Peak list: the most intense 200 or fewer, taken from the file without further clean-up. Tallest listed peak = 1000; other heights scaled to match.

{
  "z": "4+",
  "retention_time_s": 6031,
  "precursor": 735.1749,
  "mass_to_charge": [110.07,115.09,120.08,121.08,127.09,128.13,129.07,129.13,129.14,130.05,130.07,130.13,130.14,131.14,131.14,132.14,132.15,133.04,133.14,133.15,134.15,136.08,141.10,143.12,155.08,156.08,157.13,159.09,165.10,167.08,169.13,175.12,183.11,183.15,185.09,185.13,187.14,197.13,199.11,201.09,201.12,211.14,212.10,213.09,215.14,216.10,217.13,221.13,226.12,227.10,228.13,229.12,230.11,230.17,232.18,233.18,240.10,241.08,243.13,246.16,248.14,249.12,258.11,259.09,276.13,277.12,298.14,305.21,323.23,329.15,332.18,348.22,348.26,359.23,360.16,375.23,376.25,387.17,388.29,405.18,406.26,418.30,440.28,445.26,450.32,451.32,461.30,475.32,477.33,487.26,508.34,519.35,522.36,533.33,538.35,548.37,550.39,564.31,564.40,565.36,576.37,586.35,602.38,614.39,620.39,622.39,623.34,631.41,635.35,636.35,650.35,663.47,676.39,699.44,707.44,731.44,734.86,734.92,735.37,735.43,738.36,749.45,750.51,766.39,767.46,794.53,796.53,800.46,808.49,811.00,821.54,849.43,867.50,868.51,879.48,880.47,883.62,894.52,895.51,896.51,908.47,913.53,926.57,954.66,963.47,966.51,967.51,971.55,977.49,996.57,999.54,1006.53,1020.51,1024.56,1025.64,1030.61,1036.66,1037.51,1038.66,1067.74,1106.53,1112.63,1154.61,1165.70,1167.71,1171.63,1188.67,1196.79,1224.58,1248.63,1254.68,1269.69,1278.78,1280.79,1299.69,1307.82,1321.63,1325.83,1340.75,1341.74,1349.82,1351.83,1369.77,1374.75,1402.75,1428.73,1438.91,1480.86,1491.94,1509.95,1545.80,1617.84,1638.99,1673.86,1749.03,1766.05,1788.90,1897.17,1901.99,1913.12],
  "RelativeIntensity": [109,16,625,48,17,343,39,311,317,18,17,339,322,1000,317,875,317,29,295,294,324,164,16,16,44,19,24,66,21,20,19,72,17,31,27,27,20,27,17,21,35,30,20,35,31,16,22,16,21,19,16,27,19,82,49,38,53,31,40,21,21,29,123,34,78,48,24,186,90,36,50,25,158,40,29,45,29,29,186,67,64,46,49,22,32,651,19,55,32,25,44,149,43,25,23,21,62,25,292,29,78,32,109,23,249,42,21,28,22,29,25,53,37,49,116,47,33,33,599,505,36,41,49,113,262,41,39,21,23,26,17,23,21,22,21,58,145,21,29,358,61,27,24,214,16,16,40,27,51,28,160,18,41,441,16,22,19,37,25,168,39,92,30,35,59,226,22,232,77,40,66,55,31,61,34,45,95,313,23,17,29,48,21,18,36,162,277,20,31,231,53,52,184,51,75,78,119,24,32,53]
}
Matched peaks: y1 451.32, y2 883.62, y3 954.66, y4 1067.74, y5 1196.79, y6 1325.83, y7 1438.91, y8 1509.95, y9 1638.99, b1 406.26, b2 519.35, b3 620.39, b4 767.46, b5 896.51, b6 1024.56, b7 1171.63, b8 1299.69, b9 1428.73, y6-H2O 1307.82, y8-H2O 1491.94, y9-H2O²⁺ 811.00, y10-H2O 1749.03, b3-H2O 602.38, b4-H2O 749.45, b7-NH3 1154.61, a5 868.51, a6 996.57, internal-AL-CO 157.13, internal-AL 185.13, internal-IT-CO 187.14, internal-IT-H2O 197.13, internal-EA 201.09, internal-IT 215.14, internal-TF-CO 221.13, internal-EQ-CO 230.11, internal-EQ-H2O 240.10, internal-EE-H2O 241.08, internal-LE 243.13, internal-QF-CO 248.14, internal-TF 249.12, internal-EQ 258.11, internal-EE 259.09, internal-QF 276.13, internal-FE 277.12, internal-QEA 329.15, internal-FEQ-H2O 387.17, internal-FEQ 405.18, imm(F) 120.08, whole tag 305.21, reporter ion 128.13, reporter ion 129.13, reporter ion 129.14, reporter ion 130.13, reporter ion 130.14, reporter ion 131.14, reporter ion 131.14, reporter ion 132.14, reporter ion 132.15, reporter ion 133.14, reporter ion 133.15, reporter ion 134.15, imm(F) 13C 121.08
Proposed peptide: [TMTpro]-TITFEQFQEALEELAK[TMTpro]K[TMTpro], 99%
Chemical formula: C116[13C]21H220N24[15N]6O39 | Explained intensity: 62% | From protein: Tubulin polymerization-promoting protein (Tppp, D3ZQL7) | Neutral mass: 2936.670 Da | Order taken from the database: none

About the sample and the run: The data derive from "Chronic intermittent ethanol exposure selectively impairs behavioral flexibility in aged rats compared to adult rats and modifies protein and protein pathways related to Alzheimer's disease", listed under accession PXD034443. The sample analysed here came from Rattus norvegicus. Sample conditions: material: hippocampus; time: aged (70 weeks old at start); tmt mix: ethanol gavage and water gavage rats; fraction: 13. The peptides result from digestion with trypsin. Instrument for these spectra: Q Exactive HF.